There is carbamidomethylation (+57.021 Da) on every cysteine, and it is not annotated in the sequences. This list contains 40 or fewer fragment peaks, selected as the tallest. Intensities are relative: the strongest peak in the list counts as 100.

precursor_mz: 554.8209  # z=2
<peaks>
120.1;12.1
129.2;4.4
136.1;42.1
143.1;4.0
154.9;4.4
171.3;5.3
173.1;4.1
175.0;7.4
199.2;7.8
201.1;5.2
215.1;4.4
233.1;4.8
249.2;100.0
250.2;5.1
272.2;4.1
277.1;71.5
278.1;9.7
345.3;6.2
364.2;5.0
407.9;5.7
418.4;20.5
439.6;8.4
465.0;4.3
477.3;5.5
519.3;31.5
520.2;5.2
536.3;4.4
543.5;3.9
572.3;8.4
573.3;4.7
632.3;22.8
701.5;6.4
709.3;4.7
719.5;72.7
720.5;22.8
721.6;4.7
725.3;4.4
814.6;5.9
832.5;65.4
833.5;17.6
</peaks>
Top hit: YLISLTGVSR - 99%
Mods: none
Theoretical neutral mass: 1107.6288 Da
Mass error: -1.4 ppm
Cleavages seen: 6 of 9
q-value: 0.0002
Protein match: LON peptidase substrate-binding domain-containing protein (BK022_18675, A0A1S1P367)
Measured neutral mass: 1107.627 Da
Order not shown by the fragments: Y1-L2, G7-S9
Ion assignments: 175.0 y1, 418.4 y4, 519.3 y5, 632.3 y6, 719.5 y7, 832.5 y8, 277.1 b2, 477.3 b4, 701.5 y7-H2O, 814.6 y8-H2O, 572.3 b5-H2O, 249.2 a2, 520.2 y5 isotope, 720.5 y7 isotope, 833.5 y8 isotope

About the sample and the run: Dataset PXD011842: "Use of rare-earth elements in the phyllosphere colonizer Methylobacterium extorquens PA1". This sample is of Methylorubrum extorquens PA1 origin. Experimental condition: strain: PA1; material: bacterial cells. Proteins were proteolysed with trypsin. Instrument: Orbitrap Fusion, HCD. Fragments were measured at unit resolution, so match them within 0.5 m/z.